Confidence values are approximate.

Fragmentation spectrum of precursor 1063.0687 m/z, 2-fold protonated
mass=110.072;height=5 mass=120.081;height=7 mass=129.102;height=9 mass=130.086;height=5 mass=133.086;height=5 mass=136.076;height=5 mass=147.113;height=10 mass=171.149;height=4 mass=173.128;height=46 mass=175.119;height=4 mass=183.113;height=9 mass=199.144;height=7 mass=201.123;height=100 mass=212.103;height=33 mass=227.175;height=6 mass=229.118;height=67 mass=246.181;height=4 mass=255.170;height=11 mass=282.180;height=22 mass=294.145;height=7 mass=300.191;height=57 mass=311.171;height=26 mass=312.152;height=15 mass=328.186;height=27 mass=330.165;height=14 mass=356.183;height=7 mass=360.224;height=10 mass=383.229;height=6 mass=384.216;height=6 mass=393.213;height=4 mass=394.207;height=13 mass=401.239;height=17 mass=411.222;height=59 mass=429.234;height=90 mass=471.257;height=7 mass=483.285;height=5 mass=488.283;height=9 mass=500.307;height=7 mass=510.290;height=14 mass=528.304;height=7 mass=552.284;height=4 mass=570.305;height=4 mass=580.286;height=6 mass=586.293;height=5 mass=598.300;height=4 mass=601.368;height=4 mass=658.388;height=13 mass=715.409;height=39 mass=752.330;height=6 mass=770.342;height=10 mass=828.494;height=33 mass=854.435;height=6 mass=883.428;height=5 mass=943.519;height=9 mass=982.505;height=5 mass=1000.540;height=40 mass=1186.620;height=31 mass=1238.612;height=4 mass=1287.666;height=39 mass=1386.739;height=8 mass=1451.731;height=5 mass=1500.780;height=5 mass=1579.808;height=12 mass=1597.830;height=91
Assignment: TVVEVPNVTWGDIGGLQNVK, very strong, 99%
PTMs: none | Precursor mass error: +0.6 ppm | Matched intensity: 84% | Bond coverage: 18 of 19 | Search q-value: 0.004 | Measured neutral mass: 2124.123 Da | Specificity: one end was not made by the enzyme | Order not fixed by the main ion series: T1-V2
Marked peaks: 129.102 (y1-H2O), 130.086 (y1-NH3), 147.113 (y1), 171.149 (internal VV-CO), 173.128 (a2), 183.113 (b2-H2O), 199.144 (internal VV), 201.123 (b2), 212.103 (internal PN), 229.118 (internal VE), 246.181 (y2), 282.180 (b3-H2O), 300.191 (b3), 311.171 (internal VPN), 328.186 (internal VVE), 360.224 (y3), 401.239 (a4), 411.222 (b4-H2O), 429.234 (b4), 471.257 (y4-NH3), 488.283 (y4), 500.307 (a5), 510.290 (b5-H2O), 528.304 (b5), 598.300 (internal PNVTW), 601.368 (y5), 658.388 (y6), 715.409 (y7), 828.494 (y8), 943.519 (y9), 1000.540 (y10), 1186.620 (y11), 1287.666 (y12), 1386.739 (y13), 1500.780 (y14), 1579.808 (y15-H2O), 1597.830 (y15)

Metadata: The study covers Spodoptera frugiperda and Trichoplusia ni. Sample details: strain: Sf21; material: cells; extract: tryptic peptides, high pH reversed-phase prefractionated; method: MaxQuant Andromeda peak list, HCD FTMS. For digestion, trypsin was used. Fragment peaks have been charge-reduced to 1+ wherever their charge could be determined.